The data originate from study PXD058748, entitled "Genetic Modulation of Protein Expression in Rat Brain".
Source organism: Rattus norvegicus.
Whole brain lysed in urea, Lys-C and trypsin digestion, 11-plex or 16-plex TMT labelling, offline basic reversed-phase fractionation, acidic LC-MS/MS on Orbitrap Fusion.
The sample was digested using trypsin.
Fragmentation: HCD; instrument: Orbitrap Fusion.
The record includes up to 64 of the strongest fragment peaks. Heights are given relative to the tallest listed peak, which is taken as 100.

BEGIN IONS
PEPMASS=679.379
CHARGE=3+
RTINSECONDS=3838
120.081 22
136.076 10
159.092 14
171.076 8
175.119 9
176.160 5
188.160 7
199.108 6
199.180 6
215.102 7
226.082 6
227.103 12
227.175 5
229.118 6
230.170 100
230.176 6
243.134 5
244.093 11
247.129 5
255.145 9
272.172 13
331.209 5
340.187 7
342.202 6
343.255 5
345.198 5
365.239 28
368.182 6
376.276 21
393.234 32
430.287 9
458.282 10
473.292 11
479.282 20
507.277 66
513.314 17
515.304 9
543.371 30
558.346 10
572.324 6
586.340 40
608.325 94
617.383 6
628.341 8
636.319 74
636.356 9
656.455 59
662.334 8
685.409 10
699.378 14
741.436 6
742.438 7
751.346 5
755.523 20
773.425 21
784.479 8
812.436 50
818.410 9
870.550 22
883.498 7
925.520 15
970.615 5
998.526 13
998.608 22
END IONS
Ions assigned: y1 175.119, y2 272.172, y4 513.314, y5 628.341, y6 699.378, y8 883.498, y9 998.526, b1 343.255, b2 458.282, b3 515.304, b4 586.340, b6 812.436, b7 925.520, y2-NH3 255.145, a2 430.287, a4 558.346, internal-DGA 244.093, internal-PEL 340.187, internal-LLD 342.202, cleaved tag 230.170
Best candidate: [TMT6plex]-LDGAPELLDALADQLPR [99%]
Monoisotopic mass: 2035.1153 Da
Share of listed intensity explained: 33%